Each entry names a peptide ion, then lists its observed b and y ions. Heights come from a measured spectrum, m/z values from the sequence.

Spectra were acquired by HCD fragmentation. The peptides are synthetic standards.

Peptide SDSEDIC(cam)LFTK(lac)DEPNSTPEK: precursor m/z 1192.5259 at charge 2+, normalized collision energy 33
147.1128|152 [y1] 203.0663|187 [b2]
373.2082|999 [y3] 474.2558|193 [y4]
534.1678|617 [b5] 772.3835|632 [y7]
901.4261|246 [y8] 1016.4531|332 [y9]
1317.6168|328 [y11] 1464.6853|397 [y12]

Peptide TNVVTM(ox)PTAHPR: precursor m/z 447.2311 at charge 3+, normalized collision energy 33
175.1190|92 [y1] 205.1190|6 [y3 2+]
216.0979|365 [b2] 272.1717|125 [y2]
315.1663|51 [b3] 339.6877|141 [y6 2+]
409.2306|61 [y3] 413.2054|68 [y7 2+]
463.7293|41 [y8 2+] 480.2677|93 [y4]
513.2635|15 [y9 2+] 562.7977|7 [y10 2+]
581.3154|81 [y5] 678.3682|999 [y6]
825.4036|39 [y7] 926.4512|56 [y8]

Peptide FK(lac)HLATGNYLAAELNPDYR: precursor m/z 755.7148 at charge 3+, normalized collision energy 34
175.1190|967 [y1] 338.1823|999 [y2]
485.2507|241 [b3] 550.2620|443 [y4]
552.7773|167 [b9 2+] 664.3049|401 [y5]
669.3719|276 [b5] 719.8517|146 [y12 2+]
777.3890|448 [y6] 906.4316|421 [y7]
941.4839|438 [b8] 977.4687|608 [y8]
1048.5059|768 [y9] 1104.5472|447 [b9]
1161.5898|147 [y10]

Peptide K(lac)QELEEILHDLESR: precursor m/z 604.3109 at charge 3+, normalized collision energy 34
175.1190|334 [y1] 262.1510|465 [y2]
329.1819|391 [b2] 378.6854|436 [y6 2+]
391.1936|70 [y3] 435.2274|90 [y7 2+]
458.2245|209 [b3] 491.7694|153 [y8 2+]
504.2776|382 [y4] 556.2908|91 [y9 2+]
619.3046|649 [y5] 620.8120|130 [y10 2+]
677.3541|210 [y11 2+] 741.8754|423 [y12 2+]
756.3635|999 [y6] 805.9047|66 [y13 2+]
829.3938|171 [b6] 869.4476|831 [y7]
982.5316|257 [y8] 1111.5742|255 [y9]
1240.6168|150 [y10] 1353.7009|65 [y11]

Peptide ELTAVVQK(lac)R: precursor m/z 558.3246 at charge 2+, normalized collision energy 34
175.1190|573 [y1] 243.1339|179 [b2]
375.2350|110 [y2] 503.2936|293 [y3]
602.3621|999 [y4] 701.4304|631 [y5]
772.4676|416 [y6] 873.5153|586 [y7]

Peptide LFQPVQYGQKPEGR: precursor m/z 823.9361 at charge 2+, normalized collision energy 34
175.1190|413 [y1] 232.1404|181 [y2]
261.1598|217 [b2] 389.2183|188 [b3]
458.2358|215 [y4] 629.8306|475 [y11 2+]
771.4108|221 [y7] 934.4741|404 [y8]
1258.6538|999 [y11]

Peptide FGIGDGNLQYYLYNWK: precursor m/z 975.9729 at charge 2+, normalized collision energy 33
147.1128|327 [y1] 205.0972|470 [b2]
318.1812|98 [b3] 333.1921|766 [y2]
375.2027|136 [b4] 447.2350|977 [y3]
490.2296|126 [b5] 547.2511|40 [b6]
610.2984|999 [y4] 661.2940|47 [b7]
723.3824|648 [y5] 774.3781|104 [b8]
886.4457|601 [y6] 902.4366|51 [b9]
902.4387|51 [y15 2+] 1049.5090|648 [y7]
1065.5000|51 [b10] 1177.5676|309 [y8]
1228.5634|57 [b11] 1290.6517|207 [y9]
1404.6947|94 [y10] 1461.7162|104 [y11]
1576.7430|41 [y12] 1633.7645|157 [y13]

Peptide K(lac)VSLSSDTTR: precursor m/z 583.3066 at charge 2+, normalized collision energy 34
175.1190|189 [y1] 300.1918|112 [b2]
377.2143|91 [y3] 387.2238|101 [b3]
492.2412|16 [y4] 579.2733|65 [y5]
666.3053|191 [y6] 779.3893|125 [y7]
866.4214|999 [y8] 965.4898|129 [y9]

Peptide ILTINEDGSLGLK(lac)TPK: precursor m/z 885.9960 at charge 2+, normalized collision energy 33
147.1128|402 [y1] 227.1754|999 [b2]
244.1656|704 [y2] 328.2231|674 [b3]
345.2133|464 [y3] 545.3293|322 [y4]
658.4134|118 [y5] 715.4349|504 [y6]
828.5189|285 [y7] 915.5510|140 [y8]
972.5724|577 [y9] 1087.5994|566 [y10]
1216.6420|371 [y11] 1330.6849|945 [y12]
1443.7689|205 [y13] 1544.8167|232 [y14]

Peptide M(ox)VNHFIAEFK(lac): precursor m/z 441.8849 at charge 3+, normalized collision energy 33
110.0706|384 [y1 2+] 247.1111|55 [b2]
249.6101|26 [b4 2+] 323.1443|33 [b5 2+]
361.1540|291 [b3] 482.2504|91 [y7 2+]
495.2449|263 [y3] 498.2129|152 [b4]
539.2719|64 [y8 2+] 553.2604|111 [b9 2+]
566.2820|999 [y4] 645.2814|47 [b5]
679.3661|440 [y5] 758.3654|21 [b6]
826.4345|209 [y6] 963.4935|19 [y7]

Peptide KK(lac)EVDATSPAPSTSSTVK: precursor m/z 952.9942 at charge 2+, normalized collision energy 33
147.1128|175 [y1] 246.1812|118 [y2]
329.2183|302 [b2] 347.2289|166 [y3]
434.2609|156 [y4] 458.2609|249 [b3]
521.2930|147 [y5] 557.3293|215 [b4]
622.3406|125 [y6] 672.3563|184 [b5]
709.3727|54 [y7] 743.3934|128 [b6]
806.4254|877 [y8] 844.4411|158 [b7]
877.4625|87 [y9] 931.4731|230 [b8]
974.5153|999 [y10] 1061.5474|510 [y11]
1099.5630|469 [b10] 1162.5950|352 [y12]
1233.6321|277 [y13] 1348.6591|394 [y14]
1447.7275|217 [y15] 1558.7595|80 [b15]
1576.7700|270 [y16]